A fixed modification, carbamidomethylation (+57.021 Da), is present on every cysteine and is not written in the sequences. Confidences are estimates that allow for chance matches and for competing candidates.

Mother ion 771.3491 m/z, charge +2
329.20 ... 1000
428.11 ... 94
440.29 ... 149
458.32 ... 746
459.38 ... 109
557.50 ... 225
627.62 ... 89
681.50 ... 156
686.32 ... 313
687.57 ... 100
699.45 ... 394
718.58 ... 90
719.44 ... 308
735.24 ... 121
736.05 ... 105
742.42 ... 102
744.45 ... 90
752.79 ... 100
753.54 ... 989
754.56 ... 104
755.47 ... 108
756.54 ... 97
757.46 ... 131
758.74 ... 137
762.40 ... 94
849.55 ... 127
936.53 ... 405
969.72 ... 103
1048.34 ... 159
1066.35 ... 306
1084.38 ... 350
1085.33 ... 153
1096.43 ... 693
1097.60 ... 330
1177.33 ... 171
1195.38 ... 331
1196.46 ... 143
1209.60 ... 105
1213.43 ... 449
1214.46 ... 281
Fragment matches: 329.20 -> y3 | 458.32 -> y4 | 557.50 -> y5 | 686.32 -> y6 | 849.55 -> y7 | 936.53 -> y8 | 1096.43 -> y9 | 1209.60 -> y10 | 1084.38 -> b10 | 1213.43 -> b11 | 440.29 -> y4-18 | 428.11 -> b5-18 | 762.40 -> prec-18^2+ | 459.38 -> y4 13C | 1085.33 -> b10 13C | 1097.60 -> y9 13C | 1214.46 -> b11 13C
Match: ASSSICSYEVEPGR
Chance of being right: 0.99
Modifications: only the fixed ones | Molecular formula: C63H100N18O25S | Calculated mass: 1540.6828 Da | Precursor mass error: +0.6 ppm | Backbone bonds with an ion: 8 of 13 | Protein match: Uncharacterized transcriptional regulatory protein YLL054C (YLL054C, Q12244) | Stretches of unproven order: A1-S4, P12-R14

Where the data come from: Sample species: Saccharomyces cerevisiae. The sample: material: mother cells; treatment: alpha-factor synchronization; time: one cell cycle after G1 release; fraction: fraction 5. Enzyme: trypsin. The peptides were measured on LTQ Orbitrap. Low-resolution MS/MS; allow 0.5 m/z on fragment masses.